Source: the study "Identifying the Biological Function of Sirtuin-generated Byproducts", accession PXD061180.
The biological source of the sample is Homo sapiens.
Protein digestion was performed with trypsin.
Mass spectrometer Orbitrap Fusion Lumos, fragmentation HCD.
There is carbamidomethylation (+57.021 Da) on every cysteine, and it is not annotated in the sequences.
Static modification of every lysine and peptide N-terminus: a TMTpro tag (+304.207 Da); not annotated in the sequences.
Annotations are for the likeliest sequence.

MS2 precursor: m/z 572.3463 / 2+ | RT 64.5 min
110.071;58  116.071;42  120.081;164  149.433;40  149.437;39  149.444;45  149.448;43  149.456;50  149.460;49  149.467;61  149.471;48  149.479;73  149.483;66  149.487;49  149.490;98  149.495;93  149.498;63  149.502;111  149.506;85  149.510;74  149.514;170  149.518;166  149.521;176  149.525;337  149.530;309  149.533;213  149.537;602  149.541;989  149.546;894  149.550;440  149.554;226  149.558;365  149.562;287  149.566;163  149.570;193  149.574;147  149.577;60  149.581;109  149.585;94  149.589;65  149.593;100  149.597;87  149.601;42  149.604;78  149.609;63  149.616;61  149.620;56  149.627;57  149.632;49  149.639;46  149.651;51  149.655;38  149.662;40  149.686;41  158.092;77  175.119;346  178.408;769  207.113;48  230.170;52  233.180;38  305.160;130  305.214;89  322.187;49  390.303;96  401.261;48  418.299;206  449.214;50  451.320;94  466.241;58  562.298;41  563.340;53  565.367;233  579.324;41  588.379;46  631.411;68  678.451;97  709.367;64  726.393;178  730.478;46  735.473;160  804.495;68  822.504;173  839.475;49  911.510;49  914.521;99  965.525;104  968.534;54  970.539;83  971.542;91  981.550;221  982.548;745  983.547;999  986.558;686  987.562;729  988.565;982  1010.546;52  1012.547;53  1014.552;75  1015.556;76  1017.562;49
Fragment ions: y1 +R = 175.119; y2 +F = 322.187; y4 +GS = 466.241; y5 +L = 579.324; y6 +F = 726.393; b1 +I = 418.299; b2 +F = 565.367; b3 +L = 678.451; b4 +G = 735.473; b5 +S = 822.504; y1-NH3 = 158.092; y2-NH3 = 305.160; y4-NH3 = 449.214; y5-NH3 = 562.298; y6-NH3 = 709.367; b5-H2O = 804.495; a1 = 390.303; precursor-H2O^2 = 563.340; Imm-F = 120.081; whole tag = 305.214
Top hit: IFLGSFR (confidence 0.80) / none of these (confidence 0.20)
Precursor neutral mass: 1142.678 Da